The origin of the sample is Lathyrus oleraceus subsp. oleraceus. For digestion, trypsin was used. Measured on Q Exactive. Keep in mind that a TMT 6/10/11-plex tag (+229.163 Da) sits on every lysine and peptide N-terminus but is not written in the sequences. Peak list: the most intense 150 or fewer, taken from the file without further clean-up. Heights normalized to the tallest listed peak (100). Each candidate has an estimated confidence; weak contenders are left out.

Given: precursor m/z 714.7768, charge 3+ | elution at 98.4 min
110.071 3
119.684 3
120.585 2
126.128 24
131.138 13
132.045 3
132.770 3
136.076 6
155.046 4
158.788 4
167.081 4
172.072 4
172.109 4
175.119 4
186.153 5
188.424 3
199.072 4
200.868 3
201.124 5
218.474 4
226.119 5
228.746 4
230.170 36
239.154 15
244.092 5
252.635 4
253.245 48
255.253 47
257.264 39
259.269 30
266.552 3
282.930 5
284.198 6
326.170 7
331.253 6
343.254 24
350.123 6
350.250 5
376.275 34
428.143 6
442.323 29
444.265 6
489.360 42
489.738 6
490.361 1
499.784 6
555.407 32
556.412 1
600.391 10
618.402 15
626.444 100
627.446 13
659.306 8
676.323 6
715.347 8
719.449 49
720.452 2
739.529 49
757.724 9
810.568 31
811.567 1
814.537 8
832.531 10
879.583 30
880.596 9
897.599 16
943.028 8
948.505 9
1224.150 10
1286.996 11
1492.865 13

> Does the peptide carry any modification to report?
The answer is no.

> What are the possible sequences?
LVLAIASLGNEITELK
Chance of being right: 0.99

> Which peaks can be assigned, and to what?
376.275 = y1; 489.360 = y2; 618.402 = y3; 719.449 = y4; 832.531 = y5; 343.254 = b1; 442.323 = b2; 555.407 = b3; 626.444 = b4; 739.529 = b5; 810.568 = b6; 897.599 = b7; 600.391 = y3-H2O; 879.583 = b7-H2O; 172.072 = internal GN; 201.124 = internal SL; 244.092 = internal NE; 284.198 = internal VLA; 230.170 = tag ion; 126.128 = reporter; 131.138 = reporter; 490.361 = y2 isotope; 556.412 = b3 isotope; 627.446 = b4 isotope; 720.452 = y4 isotope; 811.567 = b6 isotope

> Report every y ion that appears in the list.
y1, y2, y3, y4 and y5.

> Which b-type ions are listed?
b1, b2, b3, b4, b5, b6 and b7.